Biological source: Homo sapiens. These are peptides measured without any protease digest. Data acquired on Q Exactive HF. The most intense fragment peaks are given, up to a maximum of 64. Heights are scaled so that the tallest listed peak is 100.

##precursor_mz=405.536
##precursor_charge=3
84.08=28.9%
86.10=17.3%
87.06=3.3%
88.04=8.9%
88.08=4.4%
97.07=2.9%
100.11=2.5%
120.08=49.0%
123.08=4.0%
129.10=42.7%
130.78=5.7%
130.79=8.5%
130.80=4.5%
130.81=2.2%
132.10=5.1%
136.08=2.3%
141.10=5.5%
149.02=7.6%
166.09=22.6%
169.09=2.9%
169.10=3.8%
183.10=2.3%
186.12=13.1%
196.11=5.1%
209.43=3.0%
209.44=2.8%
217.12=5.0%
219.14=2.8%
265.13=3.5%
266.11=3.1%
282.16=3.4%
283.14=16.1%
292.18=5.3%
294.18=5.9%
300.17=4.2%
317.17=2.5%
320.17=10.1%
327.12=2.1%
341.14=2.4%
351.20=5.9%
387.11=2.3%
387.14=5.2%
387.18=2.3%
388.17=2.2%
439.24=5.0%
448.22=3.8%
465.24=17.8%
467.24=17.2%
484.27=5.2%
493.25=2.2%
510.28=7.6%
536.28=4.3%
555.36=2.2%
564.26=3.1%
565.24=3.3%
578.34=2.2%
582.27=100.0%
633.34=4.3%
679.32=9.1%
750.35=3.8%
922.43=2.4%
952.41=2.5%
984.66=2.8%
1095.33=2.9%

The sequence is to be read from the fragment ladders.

Charge 3+ and m/z 405.536 put the neutral mass of the precursor at 1213.586 Da.

From a start of water plus a proton (19.018), the y ions read from the C-terminal end:
y1 166.09: +147.07 = F
y2 294.18: +128.09 = K
y3 351.20: +57.02 = G
y4 465.24: +114.04 = N
y5 536.28: +71.04 = A
y6 633.34: +97.06 = P
Going from the last y ion to the whole peptide (MH+): 581.25 = an unassigned stretch

b series, reading in from the N-terminus, initial value a proton (1.007):
b2 320.17: +319.16 = a mass that would fit R + Y
b3 467.24: +147.07 = F
b4 582.27: +115.03 = D
b5 679.32: +97.05 = P
b6 750.35: +71.03 = A

That gives <319.16>FDPANGKF; these steps do not settle the rest.

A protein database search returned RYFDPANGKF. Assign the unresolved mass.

319.16 Da is RY, whose residues add up to 319.164.
Its calculated mass is 1213.588 Da, and the precursor gives 1213.586.

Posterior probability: 0.99
Interpreted peaks: imm. K-NH3 (84.08); imm. N (87.06); imm. D (88.04); imm. F (120.08); imm. Y (136.08); int PA-CO (141.10); y1 (166.09); int PA (169.10); int GK (186.12); int PAN (283.14); a2 (292.18); y2 (294.18); int NGK (300.17); y6++ (317.17); b2 (320.17); y3 (351.20); a3 (439.24); y8++ (448.22); y4 (465.24); b3 (467.24); y5 (536.28); b4-H2O (564.26); b4-NH3 (565.24); b4 (582.27); y6 (633.34); b5 (679.32); b6 (750.35)